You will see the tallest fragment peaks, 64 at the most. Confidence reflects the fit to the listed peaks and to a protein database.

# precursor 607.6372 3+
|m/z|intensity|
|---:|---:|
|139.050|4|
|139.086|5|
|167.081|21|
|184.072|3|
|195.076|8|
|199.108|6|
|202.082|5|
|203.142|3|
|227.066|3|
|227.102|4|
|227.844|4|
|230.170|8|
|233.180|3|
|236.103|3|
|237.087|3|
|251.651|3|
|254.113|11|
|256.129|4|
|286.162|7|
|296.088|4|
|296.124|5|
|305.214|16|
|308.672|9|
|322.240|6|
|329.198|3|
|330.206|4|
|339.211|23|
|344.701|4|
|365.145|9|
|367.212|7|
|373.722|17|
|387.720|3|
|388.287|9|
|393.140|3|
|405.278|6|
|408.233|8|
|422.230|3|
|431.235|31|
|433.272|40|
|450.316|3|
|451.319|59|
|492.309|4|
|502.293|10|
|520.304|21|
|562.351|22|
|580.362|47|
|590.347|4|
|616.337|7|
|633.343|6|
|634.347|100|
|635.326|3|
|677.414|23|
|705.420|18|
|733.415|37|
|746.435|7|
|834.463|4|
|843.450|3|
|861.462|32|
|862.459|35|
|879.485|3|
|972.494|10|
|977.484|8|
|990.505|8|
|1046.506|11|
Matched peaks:
ion	m/z
y_1 +K[TMTpro]	451.32
y_2 +E	580.36
y_3 +P	677.41
y_3++	339.21
b_1 +[TMTpro]-Q	433.27
b_2 +S	520.30
b_3 +N	634.35
b_4 +V	733.42
b_5 +E	862.46
b_6 +D	977.48
y_2-H2O	562.35
y_3-H2O++	330.21
y_4-H3PO4	746.44
y_4-H3PO4++	373.72
y_5-H3PO4	861.46
y_5-H3PO4++	431.24
y_6-H3PO4	990.51
b_2-H2O	502.29
b_3-H2O	616.34
b_7-H3PO4	1046.51
a_1	405.28
a_2	492.31
a_4	705.42
a_5	834.46
internal-SN-H2O	184.07
internal-PE-CO	199.11
internal-SN	202.08
internal-PE	227.10
whole tag	305.21
Best match: [TMTpro]-QSNVEDS[Phospho]PEK[TMTpro] - 99%
Mods: a TMTpro tag on the N-terminus, phosphorylation on S7 and a TMTpro tag on K10; Monoisotopic mass: 1819.8850 Da; Matched intensity: 76%; Protein's organism: Homo sapiens; Order not shown by the fragments: none

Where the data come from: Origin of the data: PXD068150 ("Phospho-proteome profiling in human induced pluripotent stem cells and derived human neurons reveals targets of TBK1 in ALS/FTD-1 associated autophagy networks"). The sample is from Homo sapiens. Sample conditions: method: TMTpro 18-plex, Orbitrap HCD MS2. Enzyme: trypsin. The fragmentation method was HCD.